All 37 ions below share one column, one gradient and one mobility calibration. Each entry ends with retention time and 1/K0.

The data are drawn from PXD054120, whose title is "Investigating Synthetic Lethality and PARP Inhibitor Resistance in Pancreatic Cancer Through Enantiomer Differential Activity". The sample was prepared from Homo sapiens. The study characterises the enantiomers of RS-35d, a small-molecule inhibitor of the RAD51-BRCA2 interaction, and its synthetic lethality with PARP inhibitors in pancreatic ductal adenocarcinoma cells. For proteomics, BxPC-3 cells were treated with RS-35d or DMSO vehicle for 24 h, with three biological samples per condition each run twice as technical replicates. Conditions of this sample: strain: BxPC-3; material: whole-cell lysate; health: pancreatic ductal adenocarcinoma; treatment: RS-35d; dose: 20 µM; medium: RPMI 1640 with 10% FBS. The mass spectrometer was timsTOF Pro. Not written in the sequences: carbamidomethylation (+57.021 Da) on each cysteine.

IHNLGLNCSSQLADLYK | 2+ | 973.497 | 35.4 min | 1.166
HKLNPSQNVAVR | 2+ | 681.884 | 13.5 min | 0.955
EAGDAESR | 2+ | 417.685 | 6.8 min | 0.756
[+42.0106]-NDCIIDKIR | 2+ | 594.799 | 30.3 min | 0.917
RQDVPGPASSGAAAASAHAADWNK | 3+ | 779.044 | 23.9 min | 1.091
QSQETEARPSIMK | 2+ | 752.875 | 16.9 min | 1.021
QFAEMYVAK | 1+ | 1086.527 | 27.6 min | 1.182
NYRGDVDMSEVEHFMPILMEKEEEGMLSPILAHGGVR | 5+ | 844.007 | 54.2 min | 1.099
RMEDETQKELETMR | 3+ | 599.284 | 22.6 min | 0.878
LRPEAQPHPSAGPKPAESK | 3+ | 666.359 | 13.0 min | 0.878
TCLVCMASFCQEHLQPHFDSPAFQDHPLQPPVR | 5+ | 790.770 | 42.0 min | 1.057
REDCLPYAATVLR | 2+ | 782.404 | 32.7 min | 1.038
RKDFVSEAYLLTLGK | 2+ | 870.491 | 37.7 min | 1.116
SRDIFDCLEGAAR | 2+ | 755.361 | 35.2 min | 1.018
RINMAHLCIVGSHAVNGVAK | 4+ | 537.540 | 26.8 min | 0.884
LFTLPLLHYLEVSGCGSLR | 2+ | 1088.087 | 56.9 min | 1.298
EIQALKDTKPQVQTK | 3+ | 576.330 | 18.9 min | 0.852
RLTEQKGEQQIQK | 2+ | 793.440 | 7.6 min | 1.026
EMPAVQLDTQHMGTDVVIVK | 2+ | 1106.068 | 39.9 min | 1.240
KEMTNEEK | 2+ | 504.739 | 5.7 min | 0.831
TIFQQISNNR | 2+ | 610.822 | 42.1 min | 0.910
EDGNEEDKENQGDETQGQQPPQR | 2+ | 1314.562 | 14.0 min | 1.192
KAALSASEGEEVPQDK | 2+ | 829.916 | 18.0 min | 1.079
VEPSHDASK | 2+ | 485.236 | 6.6 min | 0.828
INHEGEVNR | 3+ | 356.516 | 10.3 min | 0.707
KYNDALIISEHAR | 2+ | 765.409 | 21.8 min | 1.067
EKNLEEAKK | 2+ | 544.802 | 6.2 min | 0.851
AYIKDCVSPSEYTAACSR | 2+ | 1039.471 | 25.8 min | 1.166
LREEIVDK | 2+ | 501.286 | 15.7 min | 0.834
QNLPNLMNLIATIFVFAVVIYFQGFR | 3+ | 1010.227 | 59.0 min | 1.241
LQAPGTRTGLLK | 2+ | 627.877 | 20.9 min | 0.982
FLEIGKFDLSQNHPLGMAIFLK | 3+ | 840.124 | 51.6 min | 1.044
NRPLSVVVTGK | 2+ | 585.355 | 20.4 min | 0.896
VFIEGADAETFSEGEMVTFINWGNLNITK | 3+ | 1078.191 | 0.4 min | 1.216
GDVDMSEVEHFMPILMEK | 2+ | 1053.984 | 51.5 min | 1.239
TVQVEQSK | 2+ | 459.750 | 9.4 min | 0.794
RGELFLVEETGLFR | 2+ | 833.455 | 46.6 min | 1.092